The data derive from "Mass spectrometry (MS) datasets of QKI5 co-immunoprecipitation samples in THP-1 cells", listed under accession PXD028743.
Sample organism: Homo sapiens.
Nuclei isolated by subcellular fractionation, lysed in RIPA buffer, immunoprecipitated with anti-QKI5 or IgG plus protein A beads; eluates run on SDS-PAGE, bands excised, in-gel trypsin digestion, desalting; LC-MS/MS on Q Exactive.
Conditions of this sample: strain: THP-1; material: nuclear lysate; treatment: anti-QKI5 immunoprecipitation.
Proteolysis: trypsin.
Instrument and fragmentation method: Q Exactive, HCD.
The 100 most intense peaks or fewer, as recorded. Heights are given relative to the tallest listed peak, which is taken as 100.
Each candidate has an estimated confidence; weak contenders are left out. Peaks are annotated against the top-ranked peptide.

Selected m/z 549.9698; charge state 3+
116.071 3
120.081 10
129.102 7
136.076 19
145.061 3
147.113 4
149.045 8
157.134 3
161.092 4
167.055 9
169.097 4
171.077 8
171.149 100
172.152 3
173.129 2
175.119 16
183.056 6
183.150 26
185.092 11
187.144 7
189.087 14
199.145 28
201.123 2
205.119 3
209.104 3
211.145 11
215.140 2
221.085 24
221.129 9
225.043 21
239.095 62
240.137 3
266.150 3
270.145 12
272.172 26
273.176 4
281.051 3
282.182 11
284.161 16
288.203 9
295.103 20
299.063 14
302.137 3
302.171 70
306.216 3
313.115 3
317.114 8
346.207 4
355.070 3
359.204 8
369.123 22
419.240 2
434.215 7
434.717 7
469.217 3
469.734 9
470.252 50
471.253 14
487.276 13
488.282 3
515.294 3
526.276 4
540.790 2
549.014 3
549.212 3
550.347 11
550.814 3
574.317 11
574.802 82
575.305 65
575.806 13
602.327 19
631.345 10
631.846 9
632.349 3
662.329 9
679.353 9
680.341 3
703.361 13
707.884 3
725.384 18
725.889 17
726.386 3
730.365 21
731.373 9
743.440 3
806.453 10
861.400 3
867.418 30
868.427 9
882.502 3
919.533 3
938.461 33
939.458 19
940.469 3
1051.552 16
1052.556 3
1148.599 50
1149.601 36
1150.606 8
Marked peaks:
171.149,a2
172.152,a2 iso1
175.119,y1
199.145,b2
288.203,y2
469.734,y7^2
526.276,y8^2
574.802,y9^2
575.305,y9^2 iso1
575.806,y9^2 iso2
631.345,y10^2
631.846,y10^2 iso1
632.349,y10^2 iso2
725.384,y12^2
725.889,y12^2 iso1
726.386,y12^2 iso2
938.461,y7
939.458,y7 iso1
940.469,y7 iso2
1051.552,y8
1052.556,y8 iso1
1148.599,y9
1149.601,y9 iso1
1150.606,y9 iso2
Peptide call: VVSTLPITHQ[-17.0265]DWLR
Certainty: moderate